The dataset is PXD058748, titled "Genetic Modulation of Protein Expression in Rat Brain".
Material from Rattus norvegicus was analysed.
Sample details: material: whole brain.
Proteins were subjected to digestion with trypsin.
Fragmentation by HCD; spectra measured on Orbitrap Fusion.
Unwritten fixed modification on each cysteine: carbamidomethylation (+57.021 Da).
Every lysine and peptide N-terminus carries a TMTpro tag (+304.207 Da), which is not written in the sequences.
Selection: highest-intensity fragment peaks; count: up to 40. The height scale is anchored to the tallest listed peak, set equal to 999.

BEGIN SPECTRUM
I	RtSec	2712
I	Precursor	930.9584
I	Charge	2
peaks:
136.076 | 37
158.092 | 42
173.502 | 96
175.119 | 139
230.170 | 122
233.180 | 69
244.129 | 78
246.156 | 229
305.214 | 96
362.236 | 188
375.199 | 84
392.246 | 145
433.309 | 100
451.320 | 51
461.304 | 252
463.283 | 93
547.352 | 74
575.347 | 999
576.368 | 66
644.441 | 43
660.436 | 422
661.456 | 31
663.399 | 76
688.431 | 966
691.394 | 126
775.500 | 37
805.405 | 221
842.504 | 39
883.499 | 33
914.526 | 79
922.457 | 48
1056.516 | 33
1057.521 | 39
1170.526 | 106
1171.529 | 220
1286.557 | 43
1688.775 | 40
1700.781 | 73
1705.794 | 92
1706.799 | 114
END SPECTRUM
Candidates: {"SAIDYSDSTLEEAR": "99%"}
Monoisotopic mass: 1859.9073 Da
Share of listed intensity explained: 26%
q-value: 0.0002
Neutral mass: 1859.902 Da
Assignments:
175.119 y1
246.156 y2
375.199 y3
805.405 y7
1170.526 y10
392.246 b1
463.283 b2
576.368 b3
691.394 b4
1056.516 b7
158.092 y1-NH3
663.399 a4
136.076 immonium Y
305.214 tag ion
1057.521 b7 M+1